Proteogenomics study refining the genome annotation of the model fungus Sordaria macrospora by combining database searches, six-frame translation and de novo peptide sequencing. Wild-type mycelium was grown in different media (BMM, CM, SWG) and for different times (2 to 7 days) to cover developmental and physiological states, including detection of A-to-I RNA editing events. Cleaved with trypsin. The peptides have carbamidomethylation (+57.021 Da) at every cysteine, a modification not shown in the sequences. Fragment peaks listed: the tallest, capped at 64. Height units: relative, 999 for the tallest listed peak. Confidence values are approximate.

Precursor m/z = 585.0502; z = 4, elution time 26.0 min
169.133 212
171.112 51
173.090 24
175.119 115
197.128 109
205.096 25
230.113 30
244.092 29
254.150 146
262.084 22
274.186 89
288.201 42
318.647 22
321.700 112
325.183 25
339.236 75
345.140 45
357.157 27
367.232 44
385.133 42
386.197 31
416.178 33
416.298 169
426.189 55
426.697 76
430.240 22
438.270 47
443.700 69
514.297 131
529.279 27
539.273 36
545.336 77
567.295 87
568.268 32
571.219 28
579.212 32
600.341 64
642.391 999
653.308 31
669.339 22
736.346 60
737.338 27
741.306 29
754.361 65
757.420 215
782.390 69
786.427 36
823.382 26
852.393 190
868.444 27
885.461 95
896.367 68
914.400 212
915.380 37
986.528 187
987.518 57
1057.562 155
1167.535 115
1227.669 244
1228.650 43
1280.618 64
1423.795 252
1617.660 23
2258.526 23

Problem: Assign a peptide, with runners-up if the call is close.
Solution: KCHLNTCPVGIATQDPELRK (99%)

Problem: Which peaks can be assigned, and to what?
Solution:
| m/z | ion |
|---|---|
| 169.13 | internal PV-CO |
| 171.11 | internal GI |
| 173.09 | internal AT |
| 197.13 | internal PV |
| 230.11 | internal TQ |
| 244.09 | internal QD |
| 254.15 | internal PVG |
| 262.08 | internal TC |
| 318.65 | b5-NH3++ |
| 321.70 | y5++ |
| 345.14 | internal TQD |
| 357.16 | internal CPV |
| 367.23 | internal PVGI |
| 416.18 | internal ATQD |
| 416.30 | y3 |
| 426.19 | b3 |
| 438.27 | internal PVGIA |
| 529.28 | y9++ |
| 539.27 | b4 |
| 545.34 | y4 |
| 642.39 | y5 |
| 653.31 | b5 |
| 736.35 | b6-H2O |
| 737.34 | b6-NH3 |
| 754.36 | b6 |
| 757.42 | y6 |
| 868.44 | y7-NH3 |
| 914.40 | b7 |
| 986.53 | y8 |
| 1057.56 | y9 |
| 1167.54 | b10 |
| 1227.67 | y11 |
| 1280.62 | b11 |
| 1423.80 | y13 |

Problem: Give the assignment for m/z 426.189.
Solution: m/z 426.189 is labelled b3, which refers to the first 3 residues (KCH), charge 1+.

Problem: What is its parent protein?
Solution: Glutamate synthase [NADH] (SMACR_02431, A0A8S8ZNE8), residues 1191 to 1210.